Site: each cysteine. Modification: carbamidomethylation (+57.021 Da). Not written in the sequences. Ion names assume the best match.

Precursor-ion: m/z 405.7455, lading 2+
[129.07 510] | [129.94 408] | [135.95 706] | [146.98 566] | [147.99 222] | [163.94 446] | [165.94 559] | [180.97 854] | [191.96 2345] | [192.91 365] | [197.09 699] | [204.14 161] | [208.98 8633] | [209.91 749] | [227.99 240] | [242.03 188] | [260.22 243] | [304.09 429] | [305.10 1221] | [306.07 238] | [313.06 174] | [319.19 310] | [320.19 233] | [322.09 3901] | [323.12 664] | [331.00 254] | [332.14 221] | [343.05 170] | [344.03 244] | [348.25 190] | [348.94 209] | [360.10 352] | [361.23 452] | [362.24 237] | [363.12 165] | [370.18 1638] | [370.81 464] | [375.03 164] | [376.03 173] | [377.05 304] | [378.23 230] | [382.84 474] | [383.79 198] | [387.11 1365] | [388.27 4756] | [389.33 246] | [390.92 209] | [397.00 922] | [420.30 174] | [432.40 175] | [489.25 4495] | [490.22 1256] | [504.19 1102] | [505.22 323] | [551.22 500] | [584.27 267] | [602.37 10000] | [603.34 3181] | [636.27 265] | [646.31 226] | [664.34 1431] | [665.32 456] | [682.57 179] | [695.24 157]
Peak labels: 129.07 y1-H2O, 146.98 y1, 180.97 a2, 191.96 b2-NH3, 208.98 b2, 260.22 y2, 304.09 b3-H2O, 305.10 b3-NH3, 322.09 b3, 370.18 y7++, 397.00 precursor-H2O++, 489.25 y5, 490.22 y5 isotope, 551.22 b6, 584.27 y6-H2O, 602.37 y6, 603.34 y6 isotope, 636.27 a7, 646.31 b7-H2O, 664.34 b7, 665.32 b7 isotope
First choice: AHLGTALK
Certainty: very high
PTMs: none | Chemical formula: C36H63N11O10 | Calculated monoisotopic mass: 809.4759 Da | Precursor mass error: +0.6 ppm | Protein's organism: Mus musculus | Residues whose order the peaks leave open: G4-A6

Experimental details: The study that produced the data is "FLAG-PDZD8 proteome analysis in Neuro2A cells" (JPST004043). The specimen is from Mus musculus. Sample details: strain: Neuro2A; material: anti-FLAG immunoprecipitate from whole cell extract; extract: anti-FLAG affinity purification, SDS-PAGE. Peptides were produced with trypsin as the protease. The spectra were recorded on LTQ Orbitrap. Fragment tolerance: 0.5 m/z.